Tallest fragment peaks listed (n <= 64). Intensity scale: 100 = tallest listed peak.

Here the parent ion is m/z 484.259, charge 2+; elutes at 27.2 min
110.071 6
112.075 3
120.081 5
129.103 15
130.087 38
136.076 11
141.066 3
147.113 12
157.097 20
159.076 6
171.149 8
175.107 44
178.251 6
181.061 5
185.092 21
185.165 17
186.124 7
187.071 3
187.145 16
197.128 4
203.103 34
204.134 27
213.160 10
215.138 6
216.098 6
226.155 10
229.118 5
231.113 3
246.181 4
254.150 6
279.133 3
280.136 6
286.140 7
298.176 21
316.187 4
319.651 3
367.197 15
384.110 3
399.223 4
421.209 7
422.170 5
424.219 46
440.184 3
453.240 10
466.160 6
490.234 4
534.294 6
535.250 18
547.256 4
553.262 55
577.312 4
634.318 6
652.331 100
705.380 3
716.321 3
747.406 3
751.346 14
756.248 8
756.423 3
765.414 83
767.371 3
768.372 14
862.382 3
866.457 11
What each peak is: 652.331 (y6), 765.414 (y7), 553.262 (y5), 424.219 (y4), 175.107 (a2), 130.087 (y1-NH3), 203.103 (b2), 204.134 (y2), 298.176 (b3-H2O), 185.092 (b2-H2O), 535.250 (y5-H2O), 185.165 (int(IV-CO)), 187.145 (int(TI-CO)), 129.103 (y1-H2O), 367.197 (y3), 147.113 (y1), 866.457 (y8), 136.076 (Y immonium), 213.160 (int(IV)), 286.140 (int(VEG)), 186.124 (y2-H2O), 215.138 (int(TI)), 634.318 (y6-H2O), 159.076 (int(EG-CO)), 229.118 (int(VE)), 399.223 (int(IVEG)), 197.128 (int(TI-H2O)), 316.187 (b3), 187.071 (int(EG)), 747.406 (y7-H2O)
Shortlist:
#1 TTIVEGYGK | firm, 99%
PTMs: none; Share of listed intensity explained: 76%; Neutral mass: 966.503 Da; Order not fixed by the main ion series: none

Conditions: Source species: Moorella thermoacetica ATCC 39073. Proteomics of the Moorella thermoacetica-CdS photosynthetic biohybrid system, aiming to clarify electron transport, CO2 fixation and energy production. The sample: strain: ATCC 39073. Enzyme used for proteolysis: trypsin. How were the spectra acquired? On Orbitrap Fusion Lumos, using HCD.